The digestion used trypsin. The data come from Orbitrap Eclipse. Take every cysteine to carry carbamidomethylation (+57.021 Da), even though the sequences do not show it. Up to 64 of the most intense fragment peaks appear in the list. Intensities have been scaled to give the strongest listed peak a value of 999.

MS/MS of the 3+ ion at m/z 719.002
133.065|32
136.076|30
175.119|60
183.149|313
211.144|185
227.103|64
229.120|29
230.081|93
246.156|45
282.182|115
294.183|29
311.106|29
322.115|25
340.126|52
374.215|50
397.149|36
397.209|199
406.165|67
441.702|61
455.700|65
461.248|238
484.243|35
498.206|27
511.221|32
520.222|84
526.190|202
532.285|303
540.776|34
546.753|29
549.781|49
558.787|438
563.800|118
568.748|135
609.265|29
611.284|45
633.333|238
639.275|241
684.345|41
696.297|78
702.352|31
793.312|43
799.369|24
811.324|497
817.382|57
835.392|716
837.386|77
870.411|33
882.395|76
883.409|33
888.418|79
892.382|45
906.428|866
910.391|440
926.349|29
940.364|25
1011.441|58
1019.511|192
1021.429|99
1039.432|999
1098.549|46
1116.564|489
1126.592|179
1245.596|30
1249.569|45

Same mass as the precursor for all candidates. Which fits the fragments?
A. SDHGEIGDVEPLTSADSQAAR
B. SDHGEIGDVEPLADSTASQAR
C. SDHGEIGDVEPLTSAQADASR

The answer is B.

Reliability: very high
Marked peaks:
ion	m/z
y1	175.119
internal-PL-CO	183.149
internal-PL	211.144
internal-EP	227.103
internal-VE	229.120
y2	246.156
internal-PLA	282.182
b3-H2O	322.115
b3	340.126
y3	374.215
b4	397.149
internal-PLAD	397.209
b8++	406.165
b9++	455.700
y4	461.248
internal-PLADS	484.243
b10-H2O++	511.221
b10++	520.222
b5	526.190
y5	532.285
y11-H2O++	549.781
y11++	558.787
b11++	568.748
a6	611.284
y6	633.333
b6	639.275
b7	696.297
y7-H2O	702.352
b8-H2O	793.312
b8	811.324
y8-H2O	817.382
y8	835.392
b18-H2O++	882.395
y9-H2O	888.418
b9-H2O	892.382
y9	906.428
b9	910.391
a10	1011.441
y10	1019.511
b10-H2O	1021.429
b10	1039.432
y11-H2O	1098.549
y11	1116.564
b12	1249.569